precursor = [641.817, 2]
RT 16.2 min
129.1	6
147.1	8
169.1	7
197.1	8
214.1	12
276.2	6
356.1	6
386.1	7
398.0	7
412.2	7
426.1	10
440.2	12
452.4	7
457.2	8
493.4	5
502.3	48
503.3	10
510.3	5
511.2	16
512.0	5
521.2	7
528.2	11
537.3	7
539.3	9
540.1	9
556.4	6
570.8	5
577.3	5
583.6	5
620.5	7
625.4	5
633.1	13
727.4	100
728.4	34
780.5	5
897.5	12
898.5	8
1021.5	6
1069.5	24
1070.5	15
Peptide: VNGDGIPQPEEK (0.99)
Mods: none; Cleavages seen: 6 of 11; Protein's organism: Ruminiclostridium cellulolyticum; Neutral mass: 1281.619 Da; Peptide ends: one end was not made by the enzyme; Residues the ladder does not order: V1-N2, G3-D4, G5-I6, P7-Q8, P9-E10
Identified fragments:
y1-H2O: 129.1
y1: 147.1
b2-NH3: 197.1
b2: 214.1
y2: 276.2
b4: 386.1
b5-NH3: 426.1
y8-H2O++: 440.2
y4: 502.3
y4 13C: 503.3
a6: 528.2
b6-NH3: 539.3
b6: 556.4
a7: 625.4
parent-H2O++: 633.1
y6: 727.4
y6 13C: 728.4
y8: 897.5
y8 13C: 898.5
y10: 1069.5
y10 13C: 1070.5

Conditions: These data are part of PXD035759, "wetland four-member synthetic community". A four-species synthetic wetland community (cellulolytic fermenter, sulfate reducer, hydrogenotrophic and acetoclastic methanogens) was grown on cellulose for 7 days, with or without daily sulfate addition, to study cross-feeding and the response to sulfate intrusion. Sample details: organism: Ruminiclostridium cellulolyticum + Desulfovibrio vulgaris + Methanospirillum hungatei + Methanosaeta concilii; strain: H10 + Hildenborough + JF-1 + GP6; material: cells (quad-culture cell pellet); medium: modified VM medium with 10 g/L cellulose. Cleaved with trypsin. Acquired on LTQ Orbitrap Elite with HCD. Expect fragment mass errors of up to 0.5 m/z.